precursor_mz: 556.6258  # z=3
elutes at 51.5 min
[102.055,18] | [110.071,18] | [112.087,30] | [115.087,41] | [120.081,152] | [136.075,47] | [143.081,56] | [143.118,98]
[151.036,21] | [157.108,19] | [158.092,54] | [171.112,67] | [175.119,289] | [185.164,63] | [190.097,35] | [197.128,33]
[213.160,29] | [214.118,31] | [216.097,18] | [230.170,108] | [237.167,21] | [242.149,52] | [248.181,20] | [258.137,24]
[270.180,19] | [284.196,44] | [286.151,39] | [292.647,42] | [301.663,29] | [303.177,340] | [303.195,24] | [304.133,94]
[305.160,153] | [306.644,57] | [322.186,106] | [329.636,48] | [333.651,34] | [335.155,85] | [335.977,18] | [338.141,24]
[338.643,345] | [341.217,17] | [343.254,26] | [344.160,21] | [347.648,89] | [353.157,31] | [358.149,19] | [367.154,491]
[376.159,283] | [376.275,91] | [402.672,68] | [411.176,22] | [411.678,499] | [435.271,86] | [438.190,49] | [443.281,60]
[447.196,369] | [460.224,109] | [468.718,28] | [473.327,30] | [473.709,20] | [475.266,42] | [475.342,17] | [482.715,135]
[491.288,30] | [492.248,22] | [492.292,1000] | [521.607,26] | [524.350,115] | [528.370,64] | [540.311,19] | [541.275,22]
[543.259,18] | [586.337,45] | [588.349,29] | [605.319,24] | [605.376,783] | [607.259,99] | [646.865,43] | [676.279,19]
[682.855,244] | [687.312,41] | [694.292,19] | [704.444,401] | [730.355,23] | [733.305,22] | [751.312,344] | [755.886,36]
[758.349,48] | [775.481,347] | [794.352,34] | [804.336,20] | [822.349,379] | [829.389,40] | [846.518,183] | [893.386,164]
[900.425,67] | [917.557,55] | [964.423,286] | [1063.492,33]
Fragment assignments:
m/z 175.119: y1 +R
m/z 322.186: y2 +F
m/z 435.271: y3 +L
m/z 492.292: y4 +G
m/z 605.376: y5 +L
m/z 303.195: y5++
m/z 704.444: y6 +V
m/z 775.481: y7 +A
m/z 846.518: y8 +A
m/z 917.557: y9 +A
m/z 460.224: b2 +(tmt)-DD
m/z 607.259: b3 +M(ox)
m/z 694.292: b4 +S
m/z 751.312: b5 +G
m/z 822.349: b6 +A
m/z 893.386: b7 +A
m/z 964.423: b8 +A
m/z 1063.492: b9 +V
m/z 157.108: y1-H2O
m/z 158.092: y1-NH3
m/z 305.160: y2-NH3
m/z 475.266: y4-NH3
m/z 588.349: y5-NH3
m/z 543.259: b3-CH4SO
m/z 676.279: b4-H2O
m/z 687.312: b5-CH4SO
m/z 733.305: b5-H2O
m/z 758.349: b6-CH4SO
m/z 804.336: b6-H2O
m/z 829.389: b7-CH4SO
m/z 900.425: b8-CH4SO
m/z 794.352: a6
m/z 115.087: internal AA-CO
m/z 143.081: internal AA
m/z 143.118: internal AV-CO
m/z 171.112: internal AV
m/z 185.164: internal VL-CO
m/z 213.160: internal VL
m/z 214.118: internal AAA
m/z 216.097: internal SGA
m/z 242.149: internal AAV
m/z 270.180: internal VLG
m/z 284.196: internal AVL
m/z 341.217: internal AVLG
m/z 112.087: immonium R-NH3
m/z 120.081: immonium F
m/z 230.170: tag ion
Match: (tmt)-DDM(ox)SGAAAVLGLFR 0.99
PTMs: a TMT 6/10/11-plex tag on the N-terminus and oxidation on M3 | Formula: C69[13C]4H119N18[15N]O23S | Calculated mass: 1666.8551 Da | Precursor error: +0.3 ppm | Explained intensity: 58% | Bond coverage: 12 of 13 | From protein: Probable cytosol aminopeptidase (pepA, A0ABX6NJZ2) | Precursor neutral mass: 1666.856 Da | Order taken from the database: D1-D2

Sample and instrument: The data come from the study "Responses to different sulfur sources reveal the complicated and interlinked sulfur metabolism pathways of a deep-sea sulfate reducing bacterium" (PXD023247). The sample under study is from Oceanidesulfovibrio marinus. Sample details: run type: fraction series; strain: CS1; material: cells. Cleaved with trypsin. Mass spectrometer: Q Exactive Plus. Fragmentation method: HCD.